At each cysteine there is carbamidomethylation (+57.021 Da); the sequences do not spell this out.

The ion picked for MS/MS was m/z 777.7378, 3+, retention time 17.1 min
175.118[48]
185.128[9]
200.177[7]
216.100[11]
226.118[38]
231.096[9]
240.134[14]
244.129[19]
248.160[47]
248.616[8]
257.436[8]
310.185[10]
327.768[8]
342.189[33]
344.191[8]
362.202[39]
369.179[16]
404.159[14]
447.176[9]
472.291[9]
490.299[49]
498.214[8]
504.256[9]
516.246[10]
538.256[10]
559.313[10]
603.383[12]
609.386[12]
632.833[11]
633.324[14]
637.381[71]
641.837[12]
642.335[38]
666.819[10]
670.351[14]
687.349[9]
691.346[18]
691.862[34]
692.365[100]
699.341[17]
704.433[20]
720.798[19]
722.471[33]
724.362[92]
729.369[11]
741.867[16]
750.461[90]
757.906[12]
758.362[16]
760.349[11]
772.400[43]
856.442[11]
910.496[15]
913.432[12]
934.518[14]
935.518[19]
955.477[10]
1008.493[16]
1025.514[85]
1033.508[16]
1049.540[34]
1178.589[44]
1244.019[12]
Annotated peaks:
248.160 → y2 +TK
362.202 → y3 +N
490.299 → y4 +K
603.383 → y5 +I
704.433 → y6 +T
934.518 → y8 +TE
1049.540 → y9 +D
1178.589 → y10 +E
342.189 → b3 +QGR
637.381 → b6 +PVV
750.461 → b7 +I
910.496 → b8 +C
1025.514 → b9 +D
641.837 → b11 2+ +KE
699.341 → b12 2+ +D
344.191 → y3-H2O
472.291 → y4-H2O
310.185 → b6-H2O 2+
1008.493 → b9-NH3
504.256 → b9-H2O 2+
632.833 → b11-H2O 2+
633.324 → b11-NH3 2+
1033.508 → b18-H2O 2+
609.386 → a6
722.471 → a7
216.100 → int(NT)
231.096 → int(TE)
244.129 → int(DK)
404.159 → int(CDK)
Top candidate: QGRPVVICDKEDTETIKNTK
Certainty: 99%
PTMs: only the fixed ones; Molecular formula: C97H167N29O35S; Error: +0.7 ppm; Matched intensity: 52%; Protein's organism: Homo sapiens

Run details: Sample organism: Homo sapiens. Sample conditions: material: lung tissue; clinical group: lung squamous cell carcinoma tumor; method: label-free LC-MS/MS, Q Exactive, basic reversed-phase fractionation; fraction: bRPLC fraction 03. Proteolysis: trypsin. The spectra were recorded with HCD fragmentation.